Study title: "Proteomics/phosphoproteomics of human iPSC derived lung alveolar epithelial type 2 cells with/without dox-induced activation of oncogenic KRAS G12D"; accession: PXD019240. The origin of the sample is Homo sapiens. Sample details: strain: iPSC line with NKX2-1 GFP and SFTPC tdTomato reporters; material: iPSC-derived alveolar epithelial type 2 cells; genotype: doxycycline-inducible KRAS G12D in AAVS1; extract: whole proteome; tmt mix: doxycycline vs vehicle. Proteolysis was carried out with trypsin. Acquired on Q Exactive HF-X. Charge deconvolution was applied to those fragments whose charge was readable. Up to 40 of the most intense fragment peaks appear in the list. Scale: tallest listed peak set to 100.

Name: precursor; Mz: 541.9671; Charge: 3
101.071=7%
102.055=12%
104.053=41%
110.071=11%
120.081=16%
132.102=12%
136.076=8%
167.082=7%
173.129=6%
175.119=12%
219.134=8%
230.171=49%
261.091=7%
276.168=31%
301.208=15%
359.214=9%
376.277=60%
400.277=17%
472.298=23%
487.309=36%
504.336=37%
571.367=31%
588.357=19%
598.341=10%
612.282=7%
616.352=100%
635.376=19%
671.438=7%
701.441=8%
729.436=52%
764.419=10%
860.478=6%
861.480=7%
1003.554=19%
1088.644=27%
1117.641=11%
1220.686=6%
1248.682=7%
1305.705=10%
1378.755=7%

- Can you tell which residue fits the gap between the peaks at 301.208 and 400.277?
  The step is 99.069; valine (V) has residue mass 99.068 and matches it.

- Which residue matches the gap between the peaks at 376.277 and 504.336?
  The gap amounts to 128.059; the matching residue is glutamine (Q) at residue mass 128.059.

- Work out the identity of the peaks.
  y1+ +K(tmt): 376.277
y2+ +Q: 504.336
y3+ +M: 635.376
y4+ +E: 764.419
b1+ +(tmt)-A: 301.208
b2+ +V: 400.277
b3+ +S: 487.309
b4+ +E: 616.352
b5+ +I: 729.436
b6+ +M: 860.478
b4-H2O+: 598.341
a4+: 588.357
a5+: 701.441
internal ME: 261.091
imm(Q): 101.071
imm(E): 102.055
imm(M): 104.053
cleaved tag: 230.171

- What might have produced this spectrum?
  1. (tmt)-AVSEIMEMQK(tmt) (high)

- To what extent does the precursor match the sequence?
  m/z calculated: 541.9665. Resulting error: +1.1 ppm.

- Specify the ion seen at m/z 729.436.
  m/z 729.436 is identified as b5+, representing the first 5 residues (AVSEI), charge 1+.